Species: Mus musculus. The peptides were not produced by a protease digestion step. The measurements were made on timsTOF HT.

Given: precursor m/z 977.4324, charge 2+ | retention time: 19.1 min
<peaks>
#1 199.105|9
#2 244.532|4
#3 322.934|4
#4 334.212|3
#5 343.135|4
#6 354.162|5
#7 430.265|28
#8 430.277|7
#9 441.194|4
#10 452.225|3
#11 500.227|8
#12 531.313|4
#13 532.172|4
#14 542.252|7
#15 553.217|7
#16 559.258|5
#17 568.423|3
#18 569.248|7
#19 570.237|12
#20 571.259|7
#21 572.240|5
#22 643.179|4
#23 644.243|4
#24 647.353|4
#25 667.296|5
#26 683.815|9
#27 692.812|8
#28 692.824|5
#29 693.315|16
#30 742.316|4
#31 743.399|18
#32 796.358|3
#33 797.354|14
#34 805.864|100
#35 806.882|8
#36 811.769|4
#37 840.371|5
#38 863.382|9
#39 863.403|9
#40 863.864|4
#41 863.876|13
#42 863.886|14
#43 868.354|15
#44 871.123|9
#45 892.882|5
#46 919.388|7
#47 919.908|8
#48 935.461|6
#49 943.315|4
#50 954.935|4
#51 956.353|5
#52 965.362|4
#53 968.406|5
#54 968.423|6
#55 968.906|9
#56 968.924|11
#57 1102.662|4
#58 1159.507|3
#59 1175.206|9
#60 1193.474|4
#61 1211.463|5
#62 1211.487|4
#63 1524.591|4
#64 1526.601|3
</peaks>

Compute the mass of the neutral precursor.
Result 1952.850 Da; calc: (m/z − 1.00728) × 2.

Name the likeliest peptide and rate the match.
DLDPEPQGDEDPDTPKSV - confident

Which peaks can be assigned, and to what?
{"int TP": 199.105, "y4": 430.265, "b4": 441.194, "y5": 531.313, "b5": 570.237, "y11-H2O(2+)": 571.259, "b6": 667.296, "y13-H2O(2+)": 683.815, "y13(2+)": 692.812, "y7": 743.399, "y15-NH3(2+)": 797.354, "y15(2+)": 805.864, "y16(2+)": 863.382, "y16(2+) isotope": 863.876, "y17(2+)": 919.908, "parent-H2O(2+)": 968.423, "parent-NH3(2+)": 968.924, "y11": 1159.507, "b11-H2O": 1193.474, "b11": 1211.463, "b14": 1524.591}

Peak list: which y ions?
y4, y5, y7, y11, y13, y15, y16 and y17.

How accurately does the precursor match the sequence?
theoretical_mz=977.4316; error=+0.8 ppm.